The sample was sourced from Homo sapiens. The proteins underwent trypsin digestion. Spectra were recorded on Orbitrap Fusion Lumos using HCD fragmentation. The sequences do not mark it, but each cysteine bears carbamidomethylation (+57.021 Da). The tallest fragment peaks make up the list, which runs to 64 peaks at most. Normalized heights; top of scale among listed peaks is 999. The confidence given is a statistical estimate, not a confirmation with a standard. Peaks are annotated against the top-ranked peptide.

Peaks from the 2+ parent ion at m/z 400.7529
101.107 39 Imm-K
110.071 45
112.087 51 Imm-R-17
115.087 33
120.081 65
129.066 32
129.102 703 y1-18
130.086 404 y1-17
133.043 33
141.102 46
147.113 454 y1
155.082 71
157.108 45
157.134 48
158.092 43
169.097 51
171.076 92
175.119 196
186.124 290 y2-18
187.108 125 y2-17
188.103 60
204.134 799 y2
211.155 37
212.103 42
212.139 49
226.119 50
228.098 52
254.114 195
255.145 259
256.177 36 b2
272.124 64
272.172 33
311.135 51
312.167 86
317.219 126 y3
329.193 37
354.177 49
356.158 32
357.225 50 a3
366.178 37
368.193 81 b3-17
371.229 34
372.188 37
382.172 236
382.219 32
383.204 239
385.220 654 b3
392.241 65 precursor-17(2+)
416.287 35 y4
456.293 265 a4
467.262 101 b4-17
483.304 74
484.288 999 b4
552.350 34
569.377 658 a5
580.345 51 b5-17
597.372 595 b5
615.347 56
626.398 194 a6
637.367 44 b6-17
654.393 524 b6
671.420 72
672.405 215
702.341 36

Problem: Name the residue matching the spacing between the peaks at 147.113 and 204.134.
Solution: The spacing of 57.021 matches glycine (G), whose residue mass is 57.021.

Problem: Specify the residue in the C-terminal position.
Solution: The residue is lysine (K).

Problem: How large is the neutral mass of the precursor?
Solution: Evaluating 2 × (m/z − 1.00728) gives 799.491 Da.

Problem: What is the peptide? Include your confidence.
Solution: RVEVLGK
Confidence in the match: 98%